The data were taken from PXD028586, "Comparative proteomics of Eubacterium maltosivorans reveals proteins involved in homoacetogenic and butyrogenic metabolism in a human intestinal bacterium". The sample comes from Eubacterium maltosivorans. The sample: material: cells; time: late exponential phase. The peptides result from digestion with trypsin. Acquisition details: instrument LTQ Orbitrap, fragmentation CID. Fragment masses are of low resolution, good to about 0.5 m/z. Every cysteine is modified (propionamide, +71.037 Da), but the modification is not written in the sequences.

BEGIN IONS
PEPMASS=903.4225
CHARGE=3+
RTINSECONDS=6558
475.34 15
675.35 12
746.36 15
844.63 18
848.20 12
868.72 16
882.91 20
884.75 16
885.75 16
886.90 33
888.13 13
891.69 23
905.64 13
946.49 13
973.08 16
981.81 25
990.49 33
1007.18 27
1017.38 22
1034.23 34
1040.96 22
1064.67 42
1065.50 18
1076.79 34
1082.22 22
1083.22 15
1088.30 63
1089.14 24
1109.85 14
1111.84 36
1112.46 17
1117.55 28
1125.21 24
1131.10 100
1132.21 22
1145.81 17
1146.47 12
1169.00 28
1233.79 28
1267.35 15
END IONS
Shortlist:
#1 ESGVLGVSGVSSDFRDVEAAAEAGNER, probability 0.90
Mods: none
Calculated mass: 2707.2685 Da
Explained intensity: 28%
Protein: Acetate kinase (ackA, A0A4P9CFG8)
Position in protein: 270-296
Species: Eubacterium maltosivorans
Measured neutral mass: 2707.246 Da
Order not shown by the fragments: E1-V4, G6-V7, G9-V17, E18-A19, G24-R27
Peak labels:
475.34,y4
675.35,y6
746.36,y7
1017.38,y10
990.49,y19 2+
1034.23,y20 2+
1111.84,y22 2+
1169.00,y23 2+
946.49,b19 2+
1082.22,b22 2+
1117.55,b23 2+
973.08,b20-H2O 2+